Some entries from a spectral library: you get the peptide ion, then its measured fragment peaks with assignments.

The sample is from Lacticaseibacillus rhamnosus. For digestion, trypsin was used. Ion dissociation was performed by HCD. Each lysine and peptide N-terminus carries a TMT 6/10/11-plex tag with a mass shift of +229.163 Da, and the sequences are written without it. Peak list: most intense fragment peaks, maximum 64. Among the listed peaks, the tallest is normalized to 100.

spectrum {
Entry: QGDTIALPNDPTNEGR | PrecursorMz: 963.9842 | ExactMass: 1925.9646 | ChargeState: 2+
m/z | height % | assignment
112.7681 | 2 | 
122.8167 | 2 | 
122.8262 | 4 | 
122.8317 | 3 | 
150.2508 | 2 | 
151.6378 | 4 | 
175.1188 | 4 | y1
190.3546 | 3 | 
190.3712 | 2 | 
191.9188 | 5 | 
191.9348 | 2 | 
228.8817 | 5 | 
228.8972 | 5 | 
230.1700 | 11 | whole tag
232.1396 | 10 | y2
248.6262 | 3 | 
250.6700 | 5 | 
250.6865 | 2 | 
318.2540 | 2 | 
327.1301 | 2 | int(PND)
330.2343 | 4 | a1
331.3518 | 2 | 
358.2282 | 9 | b1
486.7459 | 2 | 
487.2815 | 5 | 
487.3229 | 2 | 
491.1958 | 2 | 
491.2838 | 6 | 
491.3315 | 4 | 
530.2773 | 27 | b3
631.3245 | 7 | b4
655.3140 | 4 | y6-H2O
673.2526 | 4 | 
673.3265 | 100 | y6
673.3874 | 2 | 
716.4166 | 4 | a5
716.9492 | 2 | 
717.4372 | 3 | 
744.4108 | 14 | b5
761.3671 | 4 | 
767.6161 | 8 | 
767.7138 | 4 | 
815.4449 | 23 | b6
900.5314 | 5 | a7
928.5302 | 30 | b7
942.4775 | 3 | 
954.9832 | 5 | p-H2O++
955.4734 | 7 | p-NH3++
982.4195 | 3 | y9-NH3
999.4481 | 14 | y9
1112.5323 | 3 | y10
1113.5347 | 3 | y10 isotope
1183.5659 | 6 | y11
1254.6536 | 24 | b10
1325.3416 | 4 | 
1353.6361 | 4 | 
1397.6981 | 9 | y13
1398.7037 | 9 | y13 isotope
1399.6880 | 3 | 
1470.3855 | 2 | 
1492.5929 | 2 | 
1569.7368 | 3 | y15
1699.7781 | 2 | 
1769.8413 | 12 | 
}
Estimated confidence: 0.90

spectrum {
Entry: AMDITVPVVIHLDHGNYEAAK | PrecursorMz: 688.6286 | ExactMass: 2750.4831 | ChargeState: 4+
m/z | height % | assignment
110.0715 | 14 | Imm-H
136.0758 | 11 | Imm-Y
169.1336 | 37 | int(VP-CO)
197.1286 | 44 | int(VP)
230.1703 | 13 | whole tag
251.1501 | 12 | int(IH)
296.1970 | 33 | int(VPV)
301.2080 | 6 | b1
350.2188 | 6 | int(VIH)
366.1776 | 7 | int(HLD)
372.2018 | 37 | 
376.2759 | 31 | y1
381.2070 | 18 | 
409.2817 | 8 | int(PVVI)
421.7362 | 13 | 
432.2477 | 8 | b2
447.3132 | 42 | y2
479.2649 | 7 | int(IHLD)
518.3500 | 72 | y3
541.7913 | 13 | 
546.3407 | 9 | int(PVVIH)
547.2753 | 68 | b3
559.7935 | 5 | y8++
578.3325 | 5 | 
609.8273 | 6 | 
617.3080 | 5 | y9++
631.3466 | 6 | y15+++
631.6805 | 10 | y15+++ isotope
647.3932 | 31 | y4
648.4069 | 6 | 
659.4247 | 5 | int(PVVIHL)
660.3597 | 50 | b4
673.8492 | 10 | y10++
717.3760 | 14 | 
733.8693 | 6 | y11-NH3++
742.3792 | 42 | y11++
743.3949 | 75 | b5-H2O
761.4071 | 100 | b5
774.4518 | 9 | 
798.9214 | 28 | y12++
810.4560 | 15 | y5
817.4575 | 5 | b13++
832.4832 | 8 | a6
839.9442 | 5 | y13-NH3++
842.4647 | 20 | b6-H2O
848.4544 | 21 | y13++
848.9563 | 27 | y13++ isotope
860.4755 | 56 | b6
897.9894 | 10 | y14++
898.4892 | 13 | y14++ isotope
911.5129 | 4 | 
924.4999 | 8 | y6
937.5079 | 5 | y15-H2O++
938.0059 | 7 | y15-NH3++
946.5162 | 66 | y15++
966.4074 | 4 | 
972.0227 | 5 | 
981.5211 | 21 | y7
1056.6017 | 5 | b8
1082.5771 | 5 | 
1118.5806 | 21 | y8
1233.6073 | 17 | y9
1346.6937 | 10 | y10
1483.7487 | 6 | y11
}
Estimated confidence: 0.99

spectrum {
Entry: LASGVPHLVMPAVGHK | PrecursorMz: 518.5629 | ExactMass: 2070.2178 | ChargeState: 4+
m/z | height % | assignment
110.0716 | 55 | Imm-H
121.8203 | 16 | 
122.8242 | 20 | 
122.8335 | 17 | 
122.8385 | 33 | 
122.8500 | 20 | 
150.1669 | 16 | 
150.2989 | 15 | 
150.3953 | 23 | 
151.6507 | 26 | 
178.7891 | 14 | 
190.3416 | 23 | 
190.3512 | 22 | 
191.9139 | 18 | 
191.9303 | 58 | 
191.9528 | 21 | 
207.1237 | 16 | 
228.8879 | 40 | 
230.1698 | 21 | whole tag
235.1189 | 17 | 
243.6356 | 15 | 
248.6178 | 23 | 
250.6792 | 41 | 
250.6971 | 25 | 
268.1656 | 17 | int(PAV)
285.6816 | 16 | y3++
331.4093 | 18 | 
376.2760 | 85 | y1
419.2615 | 47 | y6++
437.7241 | 15 | 
446.2672 | 76 | b7++
477.2289 | 19 | 
483.9240 | 26 | 
484.7820 | 18 | y7++
487.2880 | 51 | 
487.3293 | 20 | 
491.3590 | 58 | 
502.8090 | 54 | b8++
534.8166 | 16 | 
552.3428 | 38 | b9++
558.3477 | 68 | b4
570.3580 | 67 | y3
590.8607 | 15 | y9++
617.8626 | 20 | b10++
618.3671 | 24 | b10++ isotope
629.4257 | 21 | 
657.4146 | 100 | b5
761.3519 | 48 | 
761.4338 | 27 | 
767.7242 | 89 | 
767.8891 | 16 | 
825.6733 | 17 | 
837.5159 | 31 | y6
853.5936 | 22 | 
1049.0363 | 19 | 
1161.0850 | 15 | 
1161.8241 | 20 | 
1325.5718 | 26 | 
1325.7468 | 22 | 
1353.5649 | 24 | 
1411.3678 | 20 | 
1427.9764 | 23 | 
1672.0774 | 15 | 
2032.3668 | 28 | 
}
Estimated confidence: 0.99

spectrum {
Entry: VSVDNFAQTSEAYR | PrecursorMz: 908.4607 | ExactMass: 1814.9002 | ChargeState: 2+
m/z | height % | assignment
122.8247 | 15 | 
122.8298 | 22 | 
149.9742 | 10 | 
149.9916 | 10 | 
151.6396 | 19 | 
175.1189 | 45 | y1
175.1558 | 13 | 
188.1592 | 11 | 
191.8945 | 10 | 
191.9152 | 24 | 
191.9254 | 17 | 
191.9534 | 9 | 
228.8803 | 14 | 
228.8955 | 41 | 
230.1702 | 100 | whole tag
250.6582 | 16 | 
250.6740 | 32 | 
250.7132 | 11 | 
251.1477 | 9 | 
301.2431 | 39 | a1
318.1324 | 13 | 
329.2388 | 68 | b1
331.3904 | 15 | 
341.1896 | 10 | 
409.2176 | 31 | y3
416.2696 | 36 | b2
477.2053 | 11 | 
482.2574 | 13 | 
487.2768 | 24 | 
491.2191 | 12 | 
491.2993 | 25 | 
491.3426 | 15 | 
515.3379 | 13 | b3
630.3653 | 69 | b4
653.1379 | 10 | 
744.4097 | 26 | b5
761.3755 | 29 | 
767.6885 | 50 | 
767.8914 | 11 | 
886.9620 | 11 | 
891.4781 | 15 | b6
899.4434 | 25 | p-H2O++
899.9530 | 35 | p-NH3++
900.4430 | 26 | 
962.5170 | 15 | b7
1091.5702 | 18 | 
1169.5251 | 13 | y10-NH3
1186.5482 | 56 | y10
1191.6123 | 11 | b9
1253.0250 | 9 | 
1288.5841 | 11 | 
1301.5699 | 25 | y11
1325.4852 | 21 | 
1325.6644 | 11 | 
1353.4930 | 14 | 
1353.6792 | 10 | 
1401.6448 | 13 | 
1411.4246 | 12 | 
1487.6827 | 53 | y13
1509.9674 | 11 | 
1641.7719 | 25 | 
1657.7743 | 25 | 
1658.7827 | 71 | 
1659.7826 | 79 | 
}
Estimated confidence: 0.99

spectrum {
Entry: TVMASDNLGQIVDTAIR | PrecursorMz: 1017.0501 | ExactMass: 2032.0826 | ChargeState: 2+
m/z | height % | assignment
113.0064 | 20 | 
113.0622 | 30 | 
113.1177 | 14 | 
122.8120 | 11 | 
122.8174 | 10 | 
122.8222 | 12 | 
122.8308 | 9 | 
175.1189 | 49 | y1
176.1591 | 13 | 
190.3256 | 11 | 
191.9019 | 16 | 
191.9124 | 12 | 
228.8829 | 18 | 
228.8981 | 10 | 
230.1703 | 51 | whole tag
250.6456 | 17 | 
250.6610 | 12 | 
303.2229 | 12 | a1
331.2180 | 52 | b1
402.2913 | 14 | a2
430.2868 | 59 | b2
460.2878 | 100 | y4
487.2707 | 18 | 
491.2689 | 26 | 
491.3108 | 10 | 
531.2792 | 10 | 
533.3318 | 10 | a3
561.3273 | 43 | b3
575.3138 | 11 | y5
632.3652 | 26 | b4
719.3951 | 14 | b5
761.3289 | 16 | 
767.5945 | 30 | 
767.6870 | 10 | 
834.4246 | 45 | b6
948.4629 | 22 | b7
972.5488 | 17 | y9
995.0346 | 12 | 
995.5420 | 17 | 
1008.0376 | 18 | p-H2O++
1008.5424 | 37 | p-NH3++
1009.5308 | 15 | 
1061.5592 | 12 | b8
1119.5886 | 9 | 
1199.6790 | 50 | y11
1246.6296 | 11 | b10
1247.6302 | 13 | b10 isotope
1314.7078 | 10 | y12
1325.6500 | 16 | 
1353.5216 | 10 | 
1359.7234 | 12 | b11
1401.7344 | 18 | y13
1411.2145 | 10 | 
1472.7633 | 22 | y14
1573.8000 | 19 | b13
1603.8083 | 19 | y15
1604.8154 | 36 | y15 isotope
1702.8771 | 16 | y16
1803.9413 | 12 | 
1804.9083 | 10 | 
1857.9453 | 10 | 
1859.9789 | 12 | 
1874.9691 | 14 | 
1875.9691 | 53 | 
}
Estimated confidence: 0.99